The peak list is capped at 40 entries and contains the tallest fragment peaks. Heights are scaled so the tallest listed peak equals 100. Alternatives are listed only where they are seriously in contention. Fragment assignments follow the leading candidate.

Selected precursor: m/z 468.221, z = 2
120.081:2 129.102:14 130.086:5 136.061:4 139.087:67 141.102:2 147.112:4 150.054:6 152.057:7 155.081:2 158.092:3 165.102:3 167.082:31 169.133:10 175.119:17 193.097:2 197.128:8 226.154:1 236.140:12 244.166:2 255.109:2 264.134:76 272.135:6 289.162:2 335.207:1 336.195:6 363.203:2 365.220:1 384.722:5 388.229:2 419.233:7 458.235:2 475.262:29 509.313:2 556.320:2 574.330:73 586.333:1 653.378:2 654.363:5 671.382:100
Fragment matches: 158.092 = y1-NH3, 167.082 = b2-H3PO4, 169.133 = int(PV-CO), 175.119 = y1, 197.128 = int(PV), 264.134 = b3-H3PO4, 272.135 = y2-NH3, 289.162 = y2, 336.195 = y6^2+, 363.203 = b4-H3PO4, 384.722 = y7^2+, 388.229 = y3, 419.233 = p-H3PO4^2+, 458.235 = y4-NH3, 475.262 = y4, 556.320 = y5-H2O, 574.330 = y5, 653.378 = y6-H2O, 671.382 = y6
Leading candidate: S[Phospho]PPVSVNR
Certainty: 99%
Modified residues: phosphorylation on S1 | Molecular formula: C36H63N12O15P | Monoisotopic mass: 934.4273 Da | Bonds covered: 7 of 7 | Protein's organism: Mus musculus | Neutral mass: 934.427 Da

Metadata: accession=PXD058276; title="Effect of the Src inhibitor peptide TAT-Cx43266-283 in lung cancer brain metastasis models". Origin (species): Mus musculus. Sample conditions: extract: phosphopeptides (titanium dioxide enrichment). Proteolysis: trypsin. Instrument of acquisition: Q Exactive.